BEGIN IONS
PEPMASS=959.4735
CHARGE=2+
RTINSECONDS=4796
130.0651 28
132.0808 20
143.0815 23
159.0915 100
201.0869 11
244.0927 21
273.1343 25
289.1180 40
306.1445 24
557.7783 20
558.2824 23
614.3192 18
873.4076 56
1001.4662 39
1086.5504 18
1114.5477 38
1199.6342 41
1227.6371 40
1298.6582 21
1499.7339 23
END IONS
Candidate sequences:
  DRFPELDQLIAAENWT (fairly high, 90%)
Modified residues: none | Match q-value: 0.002 | Species: Synechococcus elongatus | Cleavage: one end was not made by the enzyme | Order taken from the database: D1-F3, P4-D7, A12-N14, W15-T16
Assigned peaks: internal-AA = 143.0815 | Imm-W = 159.0915 | internal-AE = 201.0869 | internal-DQ = 244.0927 | y2 = 306.1445 | b9^2 = 557.7783 | b9^2 isotope = 558.2824 | b10^2 = 614.3192 | b7 = 873.4076 | b8 = 1001.4662 | a9 = 1086.5504 | b9 = 1114.5477 | a10 = 1199.6342 | b10 = 1227.6371 | b11 = 1298.6582 | y13 = 1499.7339

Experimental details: Taxon: Synechococcus elongatus PCC 7942 = FACHB-805. Digestion enzyme: trypsin. For these measurements the instrument was Q Exactive.